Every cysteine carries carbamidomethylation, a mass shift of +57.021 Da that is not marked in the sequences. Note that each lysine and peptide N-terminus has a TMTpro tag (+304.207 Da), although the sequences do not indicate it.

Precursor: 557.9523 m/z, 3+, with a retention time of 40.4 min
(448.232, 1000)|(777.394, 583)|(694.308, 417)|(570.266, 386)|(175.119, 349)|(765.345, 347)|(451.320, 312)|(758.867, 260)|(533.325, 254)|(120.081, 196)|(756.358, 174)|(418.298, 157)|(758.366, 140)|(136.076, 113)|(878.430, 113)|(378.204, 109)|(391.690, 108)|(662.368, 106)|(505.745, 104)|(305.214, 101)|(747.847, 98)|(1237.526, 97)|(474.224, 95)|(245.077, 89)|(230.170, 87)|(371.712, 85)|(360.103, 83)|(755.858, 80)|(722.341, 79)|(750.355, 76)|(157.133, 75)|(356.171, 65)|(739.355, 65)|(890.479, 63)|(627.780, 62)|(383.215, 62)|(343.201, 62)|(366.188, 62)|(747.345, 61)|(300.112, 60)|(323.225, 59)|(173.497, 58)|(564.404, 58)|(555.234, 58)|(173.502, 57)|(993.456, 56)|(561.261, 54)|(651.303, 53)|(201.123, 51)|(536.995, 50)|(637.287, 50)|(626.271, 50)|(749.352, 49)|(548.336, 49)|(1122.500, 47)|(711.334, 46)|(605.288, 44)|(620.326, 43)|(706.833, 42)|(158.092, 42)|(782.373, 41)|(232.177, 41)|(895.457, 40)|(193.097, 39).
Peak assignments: {"175.119": "y1 +R", "711.334": "y5", "356.171": "y5(2+)", "782.373": "y6 +A", "391.690": "y6(2+)", "895.457": "y7 +L", "448.232": "y7(2+)", "505.745": "y8(2+) +D", "570.266": "y9(2+) +E", "627.780": "y10(2+) +D", "418.298": "b1 +L", "533.325": "b2 +D", "662.368": "b3 +E", "777.394": "b4 +D", "890.479": "b5 +L", "158.092": "y1-NH3", "474.224": "y3-NH3", "637.287": "y4-NH3", "694.308": "y5-NH3", "765.345": "y6-NH3", "878.430": "y7-NH3", "993.456": "y8-NH3", "1122.500": "y9-NH3", "561.261": "y9-H2O(2+)", "1237.526": "y10-NH3", "245.077": "internal DE", "360.103": "internal DED", "136.076": "Imm-Y", "305.214": "cleaved tag"}
Rank 1: LDEDLAGYCRR 99%
Protein: 2',3'-cyclic-nucleotide 3'-phosphodiesterase (Cnp, P13233)
Location: 103-113
Taxon: Rattus norvegicus
Observed mass: 1670.835 Da
Residues whose order the peaks leave open: G7-R10

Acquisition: The sample was obtained from Rattus norvegicus. Sample conditions: material: whole brain. Digestion: trypsin. Fragment spectra were generated by HCD and measured on Orbitrap Fusion.